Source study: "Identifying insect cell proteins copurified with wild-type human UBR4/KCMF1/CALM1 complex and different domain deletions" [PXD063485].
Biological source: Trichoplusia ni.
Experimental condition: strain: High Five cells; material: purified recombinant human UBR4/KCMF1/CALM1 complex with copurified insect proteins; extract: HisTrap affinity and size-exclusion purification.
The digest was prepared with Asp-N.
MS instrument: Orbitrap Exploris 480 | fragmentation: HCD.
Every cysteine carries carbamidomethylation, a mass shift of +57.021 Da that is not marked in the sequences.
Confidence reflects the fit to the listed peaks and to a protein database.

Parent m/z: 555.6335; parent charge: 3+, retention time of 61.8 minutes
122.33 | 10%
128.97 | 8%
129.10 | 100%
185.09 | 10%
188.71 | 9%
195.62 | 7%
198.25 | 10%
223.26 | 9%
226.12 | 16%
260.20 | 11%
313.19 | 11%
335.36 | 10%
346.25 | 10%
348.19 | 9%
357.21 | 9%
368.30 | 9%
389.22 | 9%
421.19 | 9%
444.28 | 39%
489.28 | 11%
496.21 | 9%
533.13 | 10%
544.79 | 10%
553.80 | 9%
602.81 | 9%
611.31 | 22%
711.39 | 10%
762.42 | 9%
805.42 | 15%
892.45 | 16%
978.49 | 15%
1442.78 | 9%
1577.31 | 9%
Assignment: DKIRYESLTDPSKL - 98%
Modified residues: none
Error: +0.3 ppm
Share of listed intensity explained: 36%
Cleavages seen: 7 of 13
From protein: Heat shock protein 83 (LOC113496266, A0A7E5VSK5)
Position in protein: 52-65
Observed mass: 1663.879 Da
Peak labels:
b2-H2O+: 226.12
y2+: 260.20
PSK internal: 313.19
b3+: 357.21
y4+: 444.28
b9-H2O++: 544.79
b9++: 553.80
b10++: 611.31
y12++: 711.39
b6+: 805.42
b7+: 892.45